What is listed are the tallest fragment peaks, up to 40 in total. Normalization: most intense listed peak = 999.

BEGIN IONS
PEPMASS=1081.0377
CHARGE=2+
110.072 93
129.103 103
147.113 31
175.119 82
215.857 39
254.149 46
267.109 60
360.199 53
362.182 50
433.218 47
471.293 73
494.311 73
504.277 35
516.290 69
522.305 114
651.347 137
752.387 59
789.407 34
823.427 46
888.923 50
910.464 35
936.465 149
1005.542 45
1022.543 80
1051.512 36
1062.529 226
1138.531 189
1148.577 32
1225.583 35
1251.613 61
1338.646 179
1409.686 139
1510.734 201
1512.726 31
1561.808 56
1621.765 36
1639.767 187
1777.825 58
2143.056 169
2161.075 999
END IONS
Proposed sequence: LTGLHETASISDFSWGVANR 99%
Modified residues: none
Molecular formula: C95H145N27O31
Monoisotopic mass: 2160.0600 Da
Bonds covered: 13 of 19
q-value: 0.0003
Precursor neutral mass: 2160.061 Da
Order taken from the database: L1-L4, S14-W15, G16-V17, A18-N19
Annotated peaks:
parent+ 2161.075
y14+ 1510.734
y10+ 1138.531
y15+ 1639.767
y12+ 1338.646
y8+ 936.465
y13+ 1409.686
b6+ 651.347
b5+ 522.305
Imm-H 110.072
y1+ 175.119
a5+ 494.311
y5+ 516.290
y11+ 1251.613
HE internal 267.109
b7+ 752.387
y3+ 360.199
y16++ 888.923
b3-H2O+ 254.149
b8+ 823.427
b10-H2O+ 1005.542
y9+ 1051.512
y15-H2O+ 1621.765
b9+ 910.464
y7+ 789.407

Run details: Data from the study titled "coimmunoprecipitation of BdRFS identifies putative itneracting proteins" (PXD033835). Source organism: Brachypodium distachyon. Experimental condition: material: leaf; health: healthy; extract: co-immunoprecipitation eluate, in-gel trypsin digest. The peptides come from proteins digested with trypsin. Measurements were performed with Q Exactive HF as the instrument. These are deconvoluted peaks, so an ion of higher charge, the precursor included, can appear at its 1+ m/z.